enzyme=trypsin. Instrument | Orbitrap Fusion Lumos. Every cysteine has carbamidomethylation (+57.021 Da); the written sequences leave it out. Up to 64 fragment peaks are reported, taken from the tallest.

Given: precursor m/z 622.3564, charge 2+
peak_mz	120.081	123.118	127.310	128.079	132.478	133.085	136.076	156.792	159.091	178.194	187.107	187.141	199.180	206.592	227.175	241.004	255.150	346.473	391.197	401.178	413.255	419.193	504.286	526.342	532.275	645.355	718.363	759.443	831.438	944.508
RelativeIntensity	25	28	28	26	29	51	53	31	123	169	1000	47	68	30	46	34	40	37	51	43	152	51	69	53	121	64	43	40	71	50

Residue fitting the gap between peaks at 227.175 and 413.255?
The step is 186.080; tryptophan (W) has residue mass 186.079 and matches it.

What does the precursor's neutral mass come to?
Taking the proton mass 1.00728 off the m/z and then multiplying by 2 gives 1242.698 Da.

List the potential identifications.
{"LLWLPASYLPA": "99%"}

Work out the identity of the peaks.
Y immonium at 136.076, W immonium at 159.091, y2 at 187.107, a2 at 199.180, b2 at 227.175, b3 at 413.255, PASY internal at 419.193, b4 at 526.342, y5-H2O at 532.275, y7 at 718.363, b8 at 944.508

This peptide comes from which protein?
Retinol dehydrogenase 5 (RDH5, Q92781), residues 289 to 299.

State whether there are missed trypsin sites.
It has none.

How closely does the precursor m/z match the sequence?
Referenced to the computed m/z of 622.3579, the error is -2.4 ppm.